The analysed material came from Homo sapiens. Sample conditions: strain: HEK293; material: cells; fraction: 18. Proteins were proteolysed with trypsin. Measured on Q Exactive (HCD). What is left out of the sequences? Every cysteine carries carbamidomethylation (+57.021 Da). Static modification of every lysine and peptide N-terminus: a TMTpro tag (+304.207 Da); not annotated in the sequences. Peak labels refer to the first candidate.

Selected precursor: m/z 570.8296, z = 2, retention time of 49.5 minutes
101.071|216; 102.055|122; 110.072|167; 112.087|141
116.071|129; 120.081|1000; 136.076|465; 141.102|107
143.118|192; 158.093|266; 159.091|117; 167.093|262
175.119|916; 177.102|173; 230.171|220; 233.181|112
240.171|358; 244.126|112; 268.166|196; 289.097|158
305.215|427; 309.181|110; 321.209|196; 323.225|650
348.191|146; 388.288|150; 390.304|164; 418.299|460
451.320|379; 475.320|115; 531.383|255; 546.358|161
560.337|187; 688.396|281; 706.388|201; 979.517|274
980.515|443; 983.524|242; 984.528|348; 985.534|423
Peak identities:
* 175.12 = y1
* 418.30 = b1
* 475.32 = b2
* 546.36 = b3
* 706.39 = b4
* 158.09 = y1-NH3
* 390.30 = a1
* 289.10 = int(GAC)
* 112.09 = imm. R-NH3
* 120.08 = imm. F
* 305.22 = intact tag
Matches:
- IGACFLR	95%
Monoisotopic mass: 1139.6446 Da; Mass error: +0.1 ppm; Species: Homo sapiens; Neutral mass: 1139.645 Da; Stretches of unproven order: F5-L6